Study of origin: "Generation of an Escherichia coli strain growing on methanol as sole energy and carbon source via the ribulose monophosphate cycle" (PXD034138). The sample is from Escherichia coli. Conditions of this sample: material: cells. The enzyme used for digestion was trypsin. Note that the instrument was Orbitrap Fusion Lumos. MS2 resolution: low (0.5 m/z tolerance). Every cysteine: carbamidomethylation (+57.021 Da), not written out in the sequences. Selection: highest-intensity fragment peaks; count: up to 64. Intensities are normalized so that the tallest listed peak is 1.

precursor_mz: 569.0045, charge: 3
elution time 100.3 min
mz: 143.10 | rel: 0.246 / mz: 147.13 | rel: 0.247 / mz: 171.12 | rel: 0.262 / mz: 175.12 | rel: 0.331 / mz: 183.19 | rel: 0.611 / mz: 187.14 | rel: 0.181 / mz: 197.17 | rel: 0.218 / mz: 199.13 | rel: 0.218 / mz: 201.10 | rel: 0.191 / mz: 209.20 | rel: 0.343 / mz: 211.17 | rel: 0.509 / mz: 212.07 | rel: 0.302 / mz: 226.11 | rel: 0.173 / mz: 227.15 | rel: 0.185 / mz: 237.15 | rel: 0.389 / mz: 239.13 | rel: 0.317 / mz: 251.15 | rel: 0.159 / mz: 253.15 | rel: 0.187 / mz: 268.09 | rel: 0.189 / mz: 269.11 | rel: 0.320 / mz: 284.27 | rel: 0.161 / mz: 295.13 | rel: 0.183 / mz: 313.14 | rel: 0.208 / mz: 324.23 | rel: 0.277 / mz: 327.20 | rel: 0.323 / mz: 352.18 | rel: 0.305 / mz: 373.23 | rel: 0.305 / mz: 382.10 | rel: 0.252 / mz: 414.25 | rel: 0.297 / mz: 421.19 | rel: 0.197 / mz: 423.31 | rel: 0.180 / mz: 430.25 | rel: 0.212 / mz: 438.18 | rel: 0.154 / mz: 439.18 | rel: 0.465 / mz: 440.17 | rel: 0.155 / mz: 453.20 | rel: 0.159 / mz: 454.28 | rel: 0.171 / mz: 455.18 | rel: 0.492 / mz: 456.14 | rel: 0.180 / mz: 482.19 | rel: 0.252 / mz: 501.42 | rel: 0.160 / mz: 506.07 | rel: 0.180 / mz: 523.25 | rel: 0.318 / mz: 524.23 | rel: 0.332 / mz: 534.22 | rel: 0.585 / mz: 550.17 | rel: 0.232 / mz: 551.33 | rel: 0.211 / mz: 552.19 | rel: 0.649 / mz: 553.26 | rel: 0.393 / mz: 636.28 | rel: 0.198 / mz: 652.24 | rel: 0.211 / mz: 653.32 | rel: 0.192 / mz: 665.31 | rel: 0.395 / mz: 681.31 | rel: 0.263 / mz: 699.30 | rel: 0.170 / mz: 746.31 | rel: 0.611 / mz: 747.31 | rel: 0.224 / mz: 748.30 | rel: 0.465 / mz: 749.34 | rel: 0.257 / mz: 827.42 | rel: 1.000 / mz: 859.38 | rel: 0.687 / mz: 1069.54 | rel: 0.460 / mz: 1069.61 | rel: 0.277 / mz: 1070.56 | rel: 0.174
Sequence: LPSQPLPIIGSGKIER - fairly confident, 90%
Modified residues: none
Elemental formula: C77H133N21O22
Theoretical neutral mass: 1703.9934 Da
Backbone bonds with an ion: 8 of 15
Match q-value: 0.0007
Order not shown by the fragments: L1-P2, S3-P5, P7-I8, G10-S11, G12-K13, I14-E15
Ions assigned:
mz: 143.10 | rel: 0.246 | assignment: ? / mz: 147.13 | rel: 0.247 | assignment: ? / mz: 171.12 | rel: 0.262 | assignment: ? / mz: 175.12 | rel: 0.331 | assignment: y1 / mz: 183.19 | rel: 0.611 | assignment: a2 / mz: 187.14 | rel: 0.181 | assignment: ? / mz: 197.17 | rel: 0.218 | assignment: ? / mz: 199.13 | rel: 0.218 | assignment: ? / mz: 201.10 | rel: 0.191 | assignment: ? / mz: 209.20 | rel: 0.343 | assignment: y3²⁺ / mz: 211.17 | rel: 0.509 | assignment: b2 / mz: 212.07 | rel: 0.302 | assignment: ? / mz: 226.11 | rel: 0.173 | assignment: ? / mz: 227.15 | rel: 0.185 | assignment: ? / mz: 237.15 | rel: 0.389 | assignment: ? / mz: 239.13 | rel: 0.317 | assignment: ? / mz: 251.15 | rel: 0.159 | assignment: ? / mz: 253.15 | rel: 0.187 | assignment: ? / mz: 268.09 | rel: 0.189 | assignment: ? / mz: 269.11 | rel: 0.320 | assignment: ? / mz: 284.27 | rel: 0.161 | assignment: ? / mz: 295.13 | rel: 0.183 | assignment: ? / mz: 313.14 | rel: 0.208 | assignment: ? / mz: 324.23 | rel: 0.277 | assignment: ? / mz: 327.20 | rel: 0.323 | assignment: ? / mz: 352.18 | rel: 0.305 | assignment: ? / mz: 373.23 | rel: 0.305 | assignment: ? / mz: 382.10 | rel: 0.252 | assignment: ? / mz: 414.25 | rel: 0.297 | assignment: ? / mz: 421.19 | rel: 0.197 | assignment: ? / mz: 423.31 | rel: 0.180 | assignment: ? / mz: 430.25 | rel: 0.212 | assignment: y8²⁺ / mz: 438.18 | rel: 0.154 | assignment: ? / mz: 439.18 | rel: 0.465 | assignment: ? / mz: 440.17 | rel: 0.155 | assignment: ? / mz: 453.20 | rel: 0.159 | assignment: ? / mz: 454.28 | rel: 0.171 | assignment: ? / mz: 455.18 | rel: 0.492 | assignment: ? / mz: 456.14 | rel: 0.180 | assignment: ? / mz: 482.19 | rel: 0.252 | assignment: ? / mz: 501.42 | rel: 0.160 | assignment: ? / mz: 506.07 | rel: 0.180 | assignment: ? / mz: 523.25 | rel: 0.318 | assignment: b5 / mz: 524.23 | rel: 0.332 | assignment: ? / mz: 534.22 | rel: 0.585 | assignment: ? / mz: 550.17 | rel: 0.232 | assignment: ? / mz: 551.33 | rel: 0.211 | assignment: ? / mz: 552.19 | rel: 0.649 | assignment: b11²⁺ / mz: 553.26 | rel: 0.393 | assignment: ? / mz: 636.28 | rel: 0.198 | assignment: b6 / mz: 652.24 | rel: 0.211 | assignment: ? / mz: 653.32 | rel: 0.192 | assignment: ? / mz: 665.31 | rel: 0.395 | assignment: ? / mz: 681.31 | rel: 0.263 | assignment: ? / mz: 699.30 | rel: 0.170 | assignment: ? / mz: 746.31 | rel: 0.611 | assignment: y7 / mz: 747.31 | rel: 0.224 | assignment: y7+i / mz: 748.30 | rel: 0.465 | assignment: y14²⁺ / mz: 749.34 | rel: 0.257 | assignment: ? / mz: 827.42 | rel: 1.000 | assignment: ? / mz: 859.38 | rel: 0.687 | assignment: y8 / mz: 1069.54 | rel: 0.460 | assignment: y10 / mz: 1069.61 | rel: 0.277 | assignment: ? / mz: 1070.56 | rel: 0.174 | assignment: ?